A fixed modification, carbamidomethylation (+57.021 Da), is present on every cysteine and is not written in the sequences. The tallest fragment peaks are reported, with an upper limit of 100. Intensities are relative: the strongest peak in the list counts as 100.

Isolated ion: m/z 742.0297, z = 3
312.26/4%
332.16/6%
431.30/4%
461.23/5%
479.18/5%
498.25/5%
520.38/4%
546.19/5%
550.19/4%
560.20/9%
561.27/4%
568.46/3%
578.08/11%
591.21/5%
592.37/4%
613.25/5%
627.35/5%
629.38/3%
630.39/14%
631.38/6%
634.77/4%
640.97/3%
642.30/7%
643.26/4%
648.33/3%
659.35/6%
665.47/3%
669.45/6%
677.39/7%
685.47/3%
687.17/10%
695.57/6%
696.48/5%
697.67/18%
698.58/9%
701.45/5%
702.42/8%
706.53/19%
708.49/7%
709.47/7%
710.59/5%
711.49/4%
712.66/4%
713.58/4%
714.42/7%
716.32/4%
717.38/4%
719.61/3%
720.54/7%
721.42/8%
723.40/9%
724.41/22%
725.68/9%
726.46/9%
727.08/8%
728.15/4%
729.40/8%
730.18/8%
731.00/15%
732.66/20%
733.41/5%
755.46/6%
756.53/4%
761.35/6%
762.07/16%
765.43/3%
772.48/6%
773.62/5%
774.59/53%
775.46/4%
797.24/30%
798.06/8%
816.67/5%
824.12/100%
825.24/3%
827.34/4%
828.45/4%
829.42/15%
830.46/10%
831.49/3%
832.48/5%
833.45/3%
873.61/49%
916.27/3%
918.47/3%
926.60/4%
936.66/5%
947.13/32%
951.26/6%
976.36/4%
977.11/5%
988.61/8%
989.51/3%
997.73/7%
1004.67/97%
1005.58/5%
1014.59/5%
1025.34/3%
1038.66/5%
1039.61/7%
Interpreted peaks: y6 at 708.49, y11++ at 630.39, y12++ +N at 687.17, y13++ +S at 731.00, y14++ +S at 774.59, y15++ +V at 824.12, y16++ +V at 873.61, y17++ +F at 947.13, y18++ +D at 1004.67, b3 +SED at 332.16, b4 +F at 479.18, b6 +VV at 677.39, b13++ at 702.42, b5-H2O at 560.20, b5 or b11-H2O++ at 578.08
Interpretation: SEDFVVSSNHADDLFSLLTK - high, 99%
Molecular formula: C98H150N24O35; Monoisotopic mass: 2223.0695 Da; Explained intensity: 44%

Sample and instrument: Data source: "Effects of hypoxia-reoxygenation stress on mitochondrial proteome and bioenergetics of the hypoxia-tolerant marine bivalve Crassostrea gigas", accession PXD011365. Organism of origin: Magallana gigas. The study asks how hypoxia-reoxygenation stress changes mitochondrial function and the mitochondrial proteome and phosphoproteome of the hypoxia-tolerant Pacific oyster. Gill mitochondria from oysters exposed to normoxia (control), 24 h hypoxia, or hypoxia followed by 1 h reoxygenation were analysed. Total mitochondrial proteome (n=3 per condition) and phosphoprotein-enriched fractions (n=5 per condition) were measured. Conditions of this sample: material: gill mitochondria; extract: phosphoprotein-enriched mitochondrial proteins. The sample was digested using trypsin. The fragment scans are low resolution (about ±0.5 m/z).